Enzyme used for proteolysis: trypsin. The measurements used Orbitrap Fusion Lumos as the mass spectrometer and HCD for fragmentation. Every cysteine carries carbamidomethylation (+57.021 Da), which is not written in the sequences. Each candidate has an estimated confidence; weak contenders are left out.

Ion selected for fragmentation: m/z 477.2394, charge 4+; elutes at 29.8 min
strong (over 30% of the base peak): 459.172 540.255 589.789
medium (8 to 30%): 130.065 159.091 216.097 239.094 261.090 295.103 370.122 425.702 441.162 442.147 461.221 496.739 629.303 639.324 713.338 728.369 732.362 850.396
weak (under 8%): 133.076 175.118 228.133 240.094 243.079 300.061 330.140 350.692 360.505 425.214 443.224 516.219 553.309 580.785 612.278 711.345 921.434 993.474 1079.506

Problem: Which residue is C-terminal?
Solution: Arginine, i.e. R.

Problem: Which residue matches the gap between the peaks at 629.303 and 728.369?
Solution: The gap is 99.066, which matches valine (V), residue mass 99.068.

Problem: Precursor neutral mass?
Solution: With 1.00728 as the proton mass, (m/z − 1.00728) × 4 = 1904.928 Da.

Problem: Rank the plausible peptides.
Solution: INSQWVVSAAHCYKSR 99%

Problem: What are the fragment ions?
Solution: y1 (175.12), y4 (553.31), y5 (713.34), y6 (850.40), y6^2 (425.70), y7 (921.43), y7^2 (461.22), y8^2 (496.74), y9 (1079.51), y9^2 (540.26), y9^3 (360.51), y10^2 (589.79), y11^2 (639.32), y12^2 (732.36), b2 (228.13), b4 (443.22), b5 (629.30), b6 (728.37), y10-H2O^2 (580.79), b4-H2O (425.21), b5-NH3 (612.28), b6-NH3 (711.35), int(SQ) (216.10), int(NSQ) (330.14), int(NSQW) (516.22), immonium W (159.09)

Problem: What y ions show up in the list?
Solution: y1, y4, y5, y6, y7, y8, y9, y10, y11 and y12.